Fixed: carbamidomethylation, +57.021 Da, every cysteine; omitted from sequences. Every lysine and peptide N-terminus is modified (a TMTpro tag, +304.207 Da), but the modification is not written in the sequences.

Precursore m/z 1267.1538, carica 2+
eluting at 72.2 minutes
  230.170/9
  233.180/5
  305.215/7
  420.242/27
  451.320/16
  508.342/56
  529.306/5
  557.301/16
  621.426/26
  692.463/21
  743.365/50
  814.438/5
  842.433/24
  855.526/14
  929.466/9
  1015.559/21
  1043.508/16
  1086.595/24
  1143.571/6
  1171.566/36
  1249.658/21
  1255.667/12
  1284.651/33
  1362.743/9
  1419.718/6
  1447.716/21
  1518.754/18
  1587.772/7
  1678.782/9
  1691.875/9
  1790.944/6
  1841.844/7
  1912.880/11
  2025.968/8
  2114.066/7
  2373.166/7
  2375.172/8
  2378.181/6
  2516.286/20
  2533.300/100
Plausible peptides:
1) DHADVSNQLYACYAIGK (near certain)
PTMs: only the fixed ones | Formula: C99[13C]14H175N25[15N]4O34S | Precursor mass error: +0.1 ppm | Explained intensity: 90% | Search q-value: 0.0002 | Protein match: V-type proton ATPase subunit B, brain isoform (Atp6v1b2, P62815)
Ions assigned: 305.215: cleaved tag; 420.242: b1; 451.320: y1; 508.342: y2; 529.306: a2; 557.301: b2; 621.426: y3; 692.463: y4; 743.365: b4; 814.438: a5; 842.433: b5; 855.526: y5; 929.466: b6; 1015.559: y6; 1043.508: b7; 1086.595: y7; 1143.571: a8; 1171.566: b8; 1249.658: y8; 1284.651: b9; 1362.743: y9; 1419.718: a10; 1447.716: b10; 1518.754: b11; 1678.782: b12; 1691.875: y12; 1790.944: y13; 1841.844: b13; 1912.880: b14; 2025.968: b15; 2114.066: y16; 2533.300: parent

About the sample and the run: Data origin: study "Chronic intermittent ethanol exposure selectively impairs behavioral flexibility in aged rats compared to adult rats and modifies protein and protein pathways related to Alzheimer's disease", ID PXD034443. Sample organism: Rattus norvegicus. Proteolytic enzyme: trypsin. Acquisition was done on Q Exactive HF.